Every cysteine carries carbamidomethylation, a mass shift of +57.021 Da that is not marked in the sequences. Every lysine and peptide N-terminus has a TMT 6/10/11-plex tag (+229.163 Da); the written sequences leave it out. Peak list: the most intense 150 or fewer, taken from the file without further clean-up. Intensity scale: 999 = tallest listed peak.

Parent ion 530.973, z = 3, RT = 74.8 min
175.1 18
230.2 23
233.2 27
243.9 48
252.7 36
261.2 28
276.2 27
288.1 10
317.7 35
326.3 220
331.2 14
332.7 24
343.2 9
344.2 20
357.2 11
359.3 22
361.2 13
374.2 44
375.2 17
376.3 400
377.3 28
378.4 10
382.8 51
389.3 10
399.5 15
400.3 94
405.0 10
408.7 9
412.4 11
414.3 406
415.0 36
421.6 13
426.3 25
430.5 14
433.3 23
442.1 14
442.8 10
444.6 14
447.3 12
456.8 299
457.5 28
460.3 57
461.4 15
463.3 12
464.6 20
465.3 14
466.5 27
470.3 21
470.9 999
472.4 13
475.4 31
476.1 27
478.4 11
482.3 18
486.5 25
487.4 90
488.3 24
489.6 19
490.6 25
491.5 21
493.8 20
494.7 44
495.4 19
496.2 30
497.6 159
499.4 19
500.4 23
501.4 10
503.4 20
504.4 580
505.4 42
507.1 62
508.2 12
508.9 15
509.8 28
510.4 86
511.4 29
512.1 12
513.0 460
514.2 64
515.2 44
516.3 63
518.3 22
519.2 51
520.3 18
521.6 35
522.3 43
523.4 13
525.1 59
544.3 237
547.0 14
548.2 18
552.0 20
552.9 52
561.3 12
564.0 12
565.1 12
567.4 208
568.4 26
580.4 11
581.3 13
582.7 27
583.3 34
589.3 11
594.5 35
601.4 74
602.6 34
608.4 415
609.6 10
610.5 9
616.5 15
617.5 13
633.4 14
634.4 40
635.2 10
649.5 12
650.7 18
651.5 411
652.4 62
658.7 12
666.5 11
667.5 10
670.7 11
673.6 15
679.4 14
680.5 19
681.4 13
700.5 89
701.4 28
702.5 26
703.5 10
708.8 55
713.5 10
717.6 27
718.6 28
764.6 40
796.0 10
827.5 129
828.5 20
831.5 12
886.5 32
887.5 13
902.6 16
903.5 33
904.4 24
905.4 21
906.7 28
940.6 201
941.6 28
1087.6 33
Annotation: 376.3 = y1 | 504.4 = y2 | 651.5 = y3 | 326.3 = y3++ | 764.6 = y4 | 382.8 = y4++ | 513.0 = y6++ | 567.4 = b3 | 332.7 = b4++ | 827.5 = b5 | 414.3 = b5++ | 940.6 = b6 | 470.9 = b6++ | 1087.6 = b7 | 544.3 = b7++ | 608.4 = b8++ | 359.3 = y1-NH3 | 487.4 = y2-NH3 | 634.4 = y3-NH3 | 377.3 = y1 iso1 | 488.3 = y2-NH3 iso1 | 505.4 = y2 iso1 | 568.4 = b3 iso1 | 652.4 = y3 iso1 | 828.5 = b5 iso1 | 941.6 = b6 iso1
Candidate: HEAPYLFQK [99%]
Elemental formula: C70[13C]8H117N15[15N]2O18
Theoretical neutral mass: 1589.8972 Da
Share of listed intensity explained: 60%
Bond coverage: 6 of 8
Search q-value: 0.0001
Protein match: Beta-citrylglutamate synthase B (RIMKLB, Q9ULI2)
Protein positions: 186-194
Species: Homo sapiens
Residues the ladder does not order: H1-A3

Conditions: The analysed material came from Homo sapiens. Conditions of this sample: run type: fraction series; strain: Jurkat; material: cells; health: T-cell acute lymphoblastic leukemia cell line; time: 4 hours; tmt channels: vehicle (DMSO) x3, ALV1 1 µM, ALV2 1 µM; fraction: 21. Enzyme used for proteolysis: trypsin. Data were collected with CID fragmentation on Orbitrap Fusion Lumos. Fragment tolerance: 0.5 m/z.